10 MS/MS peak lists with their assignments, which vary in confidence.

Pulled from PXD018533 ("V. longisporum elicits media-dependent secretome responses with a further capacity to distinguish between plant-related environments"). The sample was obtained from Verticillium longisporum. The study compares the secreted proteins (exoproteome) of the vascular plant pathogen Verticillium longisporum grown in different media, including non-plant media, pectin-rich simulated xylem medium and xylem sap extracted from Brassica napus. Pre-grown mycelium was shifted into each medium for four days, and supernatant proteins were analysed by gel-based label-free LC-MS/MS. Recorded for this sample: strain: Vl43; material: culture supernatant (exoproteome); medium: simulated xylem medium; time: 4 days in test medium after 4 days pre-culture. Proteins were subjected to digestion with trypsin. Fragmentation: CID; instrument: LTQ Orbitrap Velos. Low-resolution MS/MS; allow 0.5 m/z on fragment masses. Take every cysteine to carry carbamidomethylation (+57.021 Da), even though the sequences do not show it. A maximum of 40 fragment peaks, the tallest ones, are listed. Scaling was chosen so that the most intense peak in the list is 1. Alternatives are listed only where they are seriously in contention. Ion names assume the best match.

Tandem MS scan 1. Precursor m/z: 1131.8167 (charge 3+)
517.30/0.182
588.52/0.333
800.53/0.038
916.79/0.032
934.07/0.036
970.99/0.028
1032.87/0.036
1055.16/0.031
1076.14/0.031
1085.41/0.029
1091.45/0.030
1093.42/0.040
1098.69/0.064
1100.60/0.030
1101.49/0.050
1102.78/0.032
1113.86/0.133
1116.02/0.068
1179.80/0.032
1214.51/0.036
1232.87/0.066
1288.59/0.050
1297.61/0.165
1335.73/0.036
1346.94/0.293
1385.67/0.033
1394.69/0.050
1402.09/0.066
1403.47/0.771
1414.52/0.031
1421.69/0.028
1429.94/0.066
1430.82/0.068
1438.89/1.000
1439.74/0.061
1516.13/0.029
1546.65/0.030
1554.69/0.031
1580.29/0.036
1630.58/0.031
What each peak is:
b24^2	1438.89
b23^2	1403.47
y6	588.52
b22^2	1346.94
y5	517.30
b21^2	1297.61
b21-H2O^2	1288.59
b23-H2O^2	1394.69
y8	800.53
b11	1414.52
b13	1630.58
b9	1100.60
b26^2	1516.13
Proposed sequence: TQQYGDCSCWQTDCGEFDILEVLAPGDTK [90%]

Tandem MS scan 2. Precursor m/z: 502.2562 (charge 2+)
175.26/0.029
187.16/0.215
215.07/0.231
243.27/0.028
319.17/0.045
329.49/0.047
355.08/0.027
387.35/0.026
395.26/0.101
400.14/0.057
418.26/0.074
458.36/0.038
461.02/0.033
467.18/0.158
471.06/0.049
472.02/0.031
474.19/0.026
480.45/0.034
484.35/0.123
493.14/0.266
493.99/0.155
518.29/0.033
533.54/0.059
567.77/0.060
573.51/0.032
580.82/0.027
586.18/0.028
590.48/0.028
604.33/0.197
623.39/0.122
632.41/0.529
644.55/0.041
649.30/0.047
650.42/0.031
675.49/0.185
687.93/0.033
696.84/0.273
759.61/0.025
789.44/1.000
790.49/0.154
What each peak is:
y8	789.44
precursor-H2O^2	493.14
b2	215.07
a2	187.16
y6	604.33
y7	675.49
y8 iso1	790.49
y8^2	395.26
y4	418.26
y3	319.17
Proposed sequence: TLNAADVGDK [99%]

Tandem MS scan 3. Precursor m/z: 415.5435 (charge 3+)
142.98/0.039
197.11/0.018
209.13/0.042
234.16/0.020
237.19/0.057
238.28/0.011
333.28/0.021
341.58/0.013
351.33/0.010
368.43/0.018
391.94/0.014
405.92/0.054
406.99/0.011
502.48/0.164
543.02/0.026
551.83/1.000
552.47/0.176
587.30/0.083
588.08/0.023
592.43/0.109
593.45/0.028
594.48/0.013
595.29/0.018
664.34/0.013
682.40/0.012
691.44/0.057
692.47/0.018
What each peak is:
y9^2	551.83
y8^2	502.48
y10^2	587.30
b2	142.98
y9-H2O^2	543.02
Proposed sequence: AAVDKYDYTAK [90%]

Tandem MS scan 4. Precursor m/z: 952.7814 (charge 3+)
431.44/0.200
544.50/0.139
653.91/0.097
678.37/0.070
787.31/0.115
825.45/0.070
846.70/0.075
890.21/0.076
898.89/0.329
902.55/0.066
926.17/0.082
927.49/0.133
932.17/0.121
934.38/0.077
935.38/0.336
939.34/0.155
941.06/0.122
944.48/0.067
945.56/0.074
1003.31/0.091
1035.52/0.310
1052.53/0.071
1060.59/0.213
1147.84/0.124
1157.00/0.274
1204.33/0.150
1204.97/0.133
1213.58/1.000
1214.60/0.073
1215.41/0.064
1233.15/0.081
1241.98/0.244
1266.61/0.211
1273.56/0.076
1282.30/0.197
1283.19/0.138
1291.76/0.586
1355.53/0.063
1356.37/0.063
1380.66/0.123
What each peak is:
b22^2	1213.58
b24^2	1291.76
b16^2	898.89
b19^2	1035.52
b21^2	1157.00
b23^2	1241.98
y10	1060.59
y4	431.44
y5	544.50
b17^2	927.49
b22-H2O^2 or b22-NH3^2	1204.97
y18^2	932.17
y7	787.31
b12^2	653.91
b23-H2O^2	1233.15
b16-H2O^2	890.21
y8	902.55
b25^2	1355.53
Proposed sequence: CSHFPSDYGALAVDYLGTDGWIGVQK [90%]

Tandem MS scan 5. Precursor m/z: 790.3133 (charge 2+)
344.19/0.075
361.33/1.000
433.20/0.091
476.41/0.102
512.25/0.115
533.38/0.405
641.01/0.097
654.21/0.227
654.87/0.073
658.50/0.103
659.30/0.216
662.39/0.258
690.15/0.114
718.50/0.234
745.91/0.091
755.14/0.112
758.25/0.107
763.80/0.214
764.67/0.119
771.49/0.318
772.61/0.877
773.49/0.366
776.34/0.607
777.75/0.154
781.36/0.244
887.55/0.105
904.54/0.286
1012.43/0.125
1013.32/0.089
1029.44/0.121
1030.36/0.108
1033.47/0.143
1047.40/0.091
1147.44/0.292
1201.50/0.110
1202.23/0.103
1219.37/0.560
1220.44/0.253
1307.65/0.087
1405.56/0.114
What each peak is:
y2	361.33
y6	776.34
b12	1219.37
y4	533.38
y9	1147.44
y7	904.54
y5	662.39
b12 iso1	1220.44
precursor-H2O^2	781.36
y12^2	718.50
y10^2	654.21
b7-NH3	659.30
y8	1033.47
b10-H2O	1029.44
b13	1405.56
y11^2	690.15
b12-H2O	1201.50
y3	476.41
b5	433.20
b10	1047.40
y10	1307.65
y2-NH3	344.19
Proposed sequence: GSGACNEQNEGDWR [99%]

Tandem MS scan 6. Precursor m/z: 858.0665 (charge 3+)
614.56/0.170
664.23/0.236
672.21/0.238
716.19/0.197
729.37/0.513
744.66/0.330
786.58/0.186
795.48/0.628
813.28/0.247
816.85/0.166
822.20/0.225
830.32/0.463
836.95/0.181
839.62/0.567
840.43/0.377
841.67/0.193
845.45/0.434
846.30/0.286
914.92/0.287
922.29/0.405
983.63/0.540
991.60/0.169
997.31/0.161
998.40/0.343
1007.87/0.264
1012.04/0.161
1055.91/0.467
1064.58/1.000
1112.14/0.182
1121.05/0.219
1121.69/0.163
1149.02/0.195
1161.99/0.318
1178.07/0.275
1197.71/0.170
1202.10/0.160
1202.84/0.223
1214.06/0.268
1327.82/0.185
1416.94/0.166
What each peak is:
b20^2	1064.58
b15^2	795.48
y9	983.63
y6	744.66
b18^2	914.92
b22^2	1178.07
b19^2	1007.87
b13^2	664.23
b21^2	1121.05
y13^2	716.19
b15-H2O^2	786.58
b21-H2O^2	1112.14
Proposed sequence: FSM(+15.99)PLDGSSGFNADM(+15.99)PAAWLLNAK [60%]

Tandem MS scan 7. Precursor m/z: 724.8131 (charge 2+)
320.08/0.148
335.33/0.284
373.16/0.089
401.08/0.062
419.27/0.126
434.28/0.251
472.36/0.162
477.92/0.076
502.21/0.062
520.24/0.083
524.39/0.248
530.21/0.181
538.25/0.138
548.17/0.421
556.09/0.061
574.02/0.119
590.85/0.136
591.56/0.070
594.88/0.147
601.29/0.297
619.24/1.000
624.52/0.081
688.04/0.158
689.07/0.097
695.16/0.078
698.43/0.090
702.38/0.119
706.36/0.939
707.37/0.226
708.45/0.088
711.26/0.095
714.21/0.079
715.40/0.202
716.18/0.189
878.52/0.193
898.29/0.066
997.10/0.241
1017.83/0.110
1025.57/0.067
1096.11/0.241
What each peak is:
y3	335.33
y4	434.28
y8	878.52
y10^2	594.88
y9	1025.57
b7-H2O	898.29
Proposed sequence: EMYM(+15.99)NCAVVSTK [90%]

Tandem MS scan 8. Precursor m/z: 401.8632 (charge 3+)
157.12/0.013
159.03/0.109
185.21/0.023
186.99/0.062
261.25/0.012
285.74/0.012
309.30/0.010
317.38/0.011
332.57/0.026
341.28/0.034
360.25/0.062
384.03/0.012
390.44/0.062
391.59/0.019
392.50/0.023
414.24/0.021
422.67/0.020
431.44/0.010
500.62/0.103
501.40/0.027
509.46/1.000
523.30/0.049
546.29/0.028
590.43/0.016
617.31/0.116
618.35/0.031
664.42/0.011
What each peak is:
y8^2	509.46
a2	159.03
y8-H2O^2 or y8-NH3^2	500.62
b2	186.99
y3	360.25
y4	523.30
b6^2	341.28
Proposed sequence: SVDHNQYVNK [90%]

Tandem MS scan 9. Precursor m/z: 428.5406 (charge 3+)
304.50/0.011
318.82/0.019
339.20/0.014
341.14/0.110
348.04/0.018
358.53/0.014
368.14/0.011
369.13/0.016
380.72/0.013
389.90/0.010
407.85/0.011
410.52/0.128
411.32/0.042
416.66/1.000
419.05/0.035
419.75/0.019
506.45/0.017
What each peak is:
b3-H2O	341.14
Proposed sequence: KETSSGSTGTSGGK [90%]

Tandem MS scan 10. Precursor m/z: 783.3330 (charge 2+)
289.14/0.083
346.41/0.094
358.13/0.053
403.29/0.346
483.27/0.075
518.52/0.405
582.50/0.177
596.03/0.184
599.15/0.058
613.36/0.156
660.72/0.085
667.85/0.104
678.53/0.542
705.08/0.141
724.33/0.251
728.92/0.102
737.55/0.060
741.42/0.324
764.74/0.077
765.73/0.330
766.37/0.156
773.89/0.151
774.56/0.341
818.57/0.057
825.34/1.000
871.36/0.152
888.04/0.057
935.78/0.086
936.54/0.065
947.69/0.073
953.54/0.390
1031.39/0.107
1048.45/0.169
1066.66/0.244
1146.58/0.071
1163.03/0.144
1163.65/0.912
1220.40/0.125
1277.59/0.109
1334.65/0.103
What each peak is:
y7	825.34
y10	1163.65
y6	678.53
y5	518.52
y8	953.54
b4	403.29
precursor-H2O^2	774.56
b7	741.42
b7-NH3	724.33
y9	1066.66
y10^2	582.50
b9	1048.45
b6	613.36
b8-NH3	871.36
b11	1220.40
b12 or y11	1277.59
b9-NH3	1031.39
y12^2	667.85
y12	1334.65
y3	346.41
b3 or y2	289.14
b5-NH3	483.27
y10-NH3	1146.58
Proposed sequence: CAGNPLQFCGDGNR [99%]